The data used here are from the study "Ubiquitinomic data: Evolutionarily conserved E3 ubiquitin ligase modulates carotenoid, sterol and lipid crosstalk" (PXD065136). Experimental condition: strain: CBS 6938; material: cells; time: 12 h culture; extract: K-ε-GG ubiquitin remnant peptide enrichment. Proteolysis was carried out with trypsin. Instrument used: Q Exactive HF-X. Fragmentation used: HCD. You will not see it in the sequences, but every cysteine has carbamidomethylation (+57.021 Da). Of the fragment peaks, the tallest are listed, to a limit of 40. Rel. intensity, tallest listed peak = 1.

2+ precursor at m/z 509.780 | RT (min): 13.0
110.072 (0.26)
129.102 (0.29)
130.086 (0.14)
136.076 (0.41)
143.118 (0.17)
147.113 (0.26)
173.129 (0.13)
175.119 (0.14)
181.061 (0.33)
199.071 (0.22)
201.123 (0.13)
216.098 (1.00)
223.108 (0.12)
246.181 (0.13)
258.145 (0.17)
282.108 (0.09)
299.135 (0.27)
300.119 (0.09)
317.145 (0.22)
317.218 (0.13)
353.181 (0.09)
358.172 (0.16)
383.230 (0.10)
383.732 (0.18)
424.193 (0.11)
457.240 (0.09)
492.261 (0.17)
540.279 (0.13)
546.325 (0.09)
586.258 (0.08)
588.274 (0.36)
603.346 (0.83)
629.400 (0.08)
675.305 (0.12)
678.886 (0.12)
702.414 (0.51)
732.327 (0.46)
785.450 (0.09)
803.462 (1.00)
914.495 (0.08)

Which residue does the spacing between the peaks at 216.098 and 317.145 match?
They sit 101.047 apart, and that matches threonine (T) (residue mass 101.048).

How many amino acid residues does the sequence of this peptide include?
10 residues.

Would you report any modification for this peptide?
No, there is none to report.

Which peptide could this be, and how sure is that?
SQTVGTQAVK (99%)

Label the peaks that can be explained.
147.113 -> y1+ +K, 246.181 -> y2+ +V, 317.218 -> y3+ +A, 546.325 -> y5+ +TQ, 603.346 -> y6+ +G, 702.414 -> y7+ +V, 803.462 -> y8+ +T, 216.098 -> b2+ +SQ, 317.145 -> b3+ +T, 129.102 -> y1-H2O+, 130.086 -> y1-NH3+, 785.450 -> y8-H2O+, 914.495 -> y9-NH3+, 199.071 -> b2-NH3+, 299.135 -> b3-H2O+, 300.119 -> b3-NH3+, 173.129 -> int TV-CO, 201.123 -> int TV, 258.145 -> int TVG, 358.172 -> int GTQA

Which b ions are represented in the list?
b2 and b3.

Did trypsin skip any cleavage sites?
None present.